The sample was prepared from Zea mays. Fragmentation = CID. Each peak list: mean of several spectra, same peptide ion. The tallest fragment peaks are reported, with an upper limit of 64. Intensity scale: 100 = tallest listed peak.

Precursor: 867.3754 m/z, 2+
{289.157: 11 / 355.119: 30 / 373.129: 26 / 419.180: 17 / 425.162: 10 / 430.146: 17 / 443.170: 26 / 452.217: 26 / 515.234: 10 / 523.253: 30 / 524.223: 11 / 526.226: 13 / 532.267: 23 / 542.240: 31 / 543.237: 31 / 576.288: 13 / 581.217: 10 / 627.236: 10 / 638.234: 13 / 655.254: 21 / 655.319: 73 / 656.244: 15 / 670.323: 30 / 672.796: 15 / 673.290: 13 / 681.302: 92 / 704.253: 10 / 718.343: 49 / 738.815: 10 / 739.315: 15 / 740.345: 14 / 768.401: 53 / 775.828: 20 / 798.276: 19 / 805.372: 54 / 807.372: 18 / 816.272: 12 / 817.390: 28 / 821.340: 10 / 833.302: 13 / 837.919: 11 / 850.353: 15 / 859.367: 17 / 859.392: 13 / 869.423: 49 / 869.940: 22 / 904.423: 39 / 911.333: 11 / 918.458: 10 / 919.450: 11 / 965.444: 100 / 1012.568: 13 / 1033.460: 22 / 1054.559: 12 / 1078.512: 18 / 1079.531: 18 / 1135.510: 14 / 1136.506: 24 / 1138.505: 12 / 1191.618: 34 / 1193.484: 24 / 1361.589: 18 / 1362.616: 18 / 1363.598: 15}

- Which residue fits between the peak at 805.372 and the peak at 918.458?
  The difference is 113.086, which corresponds to leucine or isoleucine (L/I), residue mass 113.084.

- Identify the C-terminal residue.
  Arginine (R)

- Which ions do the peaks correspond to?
  y_3 at 419.180, y_4 at 532.267, y_5 at 718.343, y_6 at 805.372, y_7 at 918.458, y_9 at 1135.510, y_11 at 1361.589, y_11^2 at 681.302, y_12^2 at 738.815, b_3 at 373.129, b_6 at 656.244, b_7 at 816.272, y_4-17 at 515.234, y_11-17^2 at 672.796, b_3-18 at 355.119, b_5-18 at 581.217, b_6-18 at 638.234, b_8-18 at 911.333, y_11-17^2 M+1 at 673.290, y_12^2 M+1 at 739.315, y_7 M+1 at 919.450

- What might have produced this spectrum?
  EQDPEGC[+57.0215]LSWLDER, probability 0.99

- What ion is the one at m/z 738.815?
  m/z 738.815, ion y_12^2, the last 12 residues (DPEGCLSWLDER), charge 2+.